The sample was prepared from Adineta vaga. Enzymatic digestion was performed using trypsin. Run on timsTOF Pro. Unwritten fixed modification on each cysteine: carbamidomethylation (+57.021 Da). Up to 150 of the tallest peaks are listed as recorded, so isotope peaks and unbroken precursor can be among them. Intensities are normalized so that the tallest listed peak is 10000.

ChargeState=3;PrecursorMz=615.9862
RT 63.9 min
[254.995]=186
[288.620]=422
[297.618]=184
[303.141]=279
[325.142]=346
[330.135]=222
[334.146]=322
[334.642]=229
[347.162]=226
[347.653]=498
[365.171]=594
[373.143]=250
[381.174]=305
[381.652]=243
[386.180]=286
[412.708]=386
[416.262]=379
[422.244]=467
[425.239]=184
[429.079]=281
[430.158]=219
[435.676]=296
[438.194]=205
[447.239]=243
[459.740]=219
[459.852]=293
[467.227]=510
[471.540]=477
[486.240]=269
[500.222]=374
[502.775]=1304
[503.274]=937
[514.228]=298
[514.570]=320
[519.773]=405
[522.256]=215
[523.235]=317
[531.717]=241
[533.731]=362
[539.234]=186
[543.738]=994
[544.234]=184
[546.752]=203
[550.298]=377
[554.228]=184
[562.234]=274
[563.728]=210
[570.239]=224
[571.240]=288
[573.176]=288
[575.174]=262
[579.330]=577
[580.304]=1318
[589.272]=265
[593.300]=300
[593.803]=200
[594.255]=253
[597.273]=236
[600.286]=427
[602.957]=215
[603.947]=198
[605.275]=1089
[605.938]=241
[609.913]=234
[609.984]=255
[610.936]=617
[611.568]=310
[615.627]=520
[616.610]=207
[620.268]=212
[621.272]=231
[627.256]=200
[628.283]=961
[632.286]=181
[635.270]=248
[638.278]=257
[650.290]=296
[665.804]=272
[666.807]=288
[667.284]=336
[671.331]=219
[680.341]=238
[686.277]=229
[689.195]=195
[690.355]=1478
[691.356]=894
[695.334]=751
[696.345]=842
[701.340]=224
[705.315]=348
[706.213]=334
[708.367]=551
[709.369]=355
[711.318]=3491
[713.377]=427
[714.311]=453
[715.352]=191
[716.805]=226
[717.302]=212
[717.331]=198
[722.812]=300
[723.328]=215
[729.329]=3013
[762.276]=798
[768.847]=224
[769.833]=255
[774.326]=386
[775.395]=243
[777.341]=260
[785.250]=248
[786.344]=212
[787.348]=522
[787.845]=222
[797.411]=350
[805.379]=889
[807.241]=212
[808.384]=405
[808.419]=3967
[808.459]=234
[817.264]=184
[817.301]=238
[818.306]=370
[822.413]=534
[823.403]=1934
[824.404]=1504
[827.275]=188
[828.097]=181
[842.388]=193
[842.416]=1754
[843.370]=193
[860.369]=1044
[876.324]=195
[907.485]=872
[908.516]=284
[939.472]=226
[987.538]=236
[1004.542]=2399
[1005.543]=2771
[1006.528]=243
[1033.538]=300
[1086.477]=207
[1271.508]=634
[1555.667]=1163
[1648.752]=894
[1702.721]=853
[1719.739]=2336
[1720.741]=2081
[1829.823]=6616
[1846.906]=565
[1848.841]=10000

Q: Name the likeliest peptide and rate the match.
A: TFHNQTIPVLDLYER
How sure: very high

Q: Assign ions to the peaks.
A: 365.17 b6++; 386.18 b3; 412.71 b7-H2O++; 425.24 int. PVLD; 467.23 y3; 500.22 b4; 502.78 y8++; 503.27 y8++ isotope; 519.77 b9++; 580.30 y4; 600.29 a5; 609.98 prec-H2O+++; 628.28 b5; 695.33 y5; 701.34 a6; 711.32 b6-H2O; 729.33 b6; 808.42 y6; 842.42 b7; 907.49 y7; 939.47 b8; 1004.54 y8; 1005.54 y8 isotope

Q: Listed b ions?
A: b3, b4, b5, b6, b7, b8 and b9.

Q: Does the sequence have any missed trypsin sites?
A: No.